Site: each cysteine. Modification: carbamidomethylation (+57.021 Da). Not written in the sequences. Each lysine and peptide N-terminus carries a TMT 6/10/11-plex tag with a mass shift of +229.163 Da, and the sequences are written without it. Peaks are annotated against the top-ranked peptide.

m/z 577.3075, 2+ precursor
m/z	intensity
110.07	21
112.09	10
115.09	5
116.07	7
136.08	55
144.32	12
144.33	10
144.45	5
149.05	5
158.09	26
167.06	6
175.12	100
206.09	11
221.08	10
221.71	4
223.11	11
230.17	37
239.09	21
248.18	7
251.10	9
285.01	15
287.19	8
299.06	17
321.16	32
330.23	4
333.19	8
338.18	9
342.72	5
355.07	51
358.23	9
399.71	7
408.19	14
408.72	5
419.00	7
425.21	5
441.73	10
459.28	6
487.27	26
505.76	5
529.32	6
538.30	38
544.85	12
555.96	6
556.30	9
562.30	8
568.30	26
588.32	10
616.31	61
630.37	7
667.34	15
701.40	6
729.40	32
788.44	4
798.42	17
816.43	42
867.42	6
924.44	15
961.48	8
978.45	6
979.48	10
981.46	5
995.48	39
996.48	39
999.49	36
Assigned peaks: y1 = 175.12 | y2 = 338.18 | y3 = 425.21 | y4 = 538.30 | y5 = 667.34 | y7 = 867.42 | b1 = 287.19 | b2 = 358.23 | b3 = 487.27 | b4 = 616.31 | b5 = 729.40 | b6 = 816.43 | y1-NH3 = 158.09 | y2-NH3 = 321.16 | y3-NH3 = 408.19 | b6-H2O = 798.42 | b7-H2O = 961.48 | a2 = 330.23 | a3 = 459.28 | a4 = 588.32 | a5 = 701.40 | a6 = 788.44 | parent-H2O(2+) = 568.30 | internal SY-CO = 223.11 | internal SY = 251.10 | Imm-R-NH3 = 112.09 | Imm-Y = 136.08 | cleaved tag = 230.17
What it could be:
1) GAEELSYR - 99%
PTMs: only the fixed ones
Monoisotopic mass: 1152.5978 Da
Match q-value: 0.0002
Stretches of unproven order: none

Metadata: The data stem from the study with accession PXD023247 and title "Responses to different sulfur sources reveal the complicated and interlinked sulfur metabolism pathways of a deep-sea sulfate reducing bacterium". Species of origin: Oceanidesulfovibrio marinus. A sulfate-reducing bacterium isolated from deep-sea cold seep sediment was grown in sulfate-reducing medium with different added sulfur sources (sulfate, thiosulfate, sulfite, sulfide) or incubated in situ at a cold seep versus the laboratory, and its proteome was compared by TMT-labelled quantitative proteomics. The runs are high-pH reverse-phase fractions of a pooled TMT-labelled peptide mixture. Recorded for this sample: run type: fraction series; strain: CS1; material: cells. The sample was digested using trypsin. Setup: Q Exactive Plus, HCD.